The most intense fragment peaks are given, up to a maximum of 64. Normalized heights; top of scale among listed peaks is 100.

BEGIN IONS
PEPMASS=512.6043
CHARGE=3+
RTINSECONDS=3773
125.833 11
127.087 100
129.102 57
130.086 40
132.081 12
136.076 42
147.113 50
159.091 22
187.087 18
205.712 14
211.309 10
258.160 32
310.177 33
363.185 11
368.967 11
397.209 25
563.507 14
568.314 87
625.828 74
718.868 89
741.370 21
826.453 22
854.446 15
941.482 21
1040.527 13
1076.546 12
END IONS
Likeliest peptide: VWDIRNNQLSYK (0.99)
Molecular formula: C69H106N20O20
Monoisotopic mass: 1534.7892 Da
Error: +1.2 ppm
Matched intensity: 64%
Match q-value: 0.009
Measured neutral mass: 1534.791 Da
Matched peaks: y1-H2O+ 129.102, y1-NH3+ 130.086, imm(Y) 136.076, y1+ 147.113, imm(W) 159.091, a2+ 258.160, y2+ 310.177, y3+ 397.209, y9++ 568.314, y10++ 625.828, y11++ 718.868

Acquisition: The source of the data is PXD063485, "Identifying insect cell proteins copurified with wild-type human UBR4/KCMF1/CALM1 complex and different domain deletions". Origin (species): Trichoplusia ni. Sample details: strain: High Five cells; material: purified recombinant human UBR4/KCMF1/CALM1 complex with copurified insect proteins; extract: HisTrap affinity and size-exclusion purification. Protease: trypsin. Spectra from Orbitrap Exploris 480, fragmentation method HCD.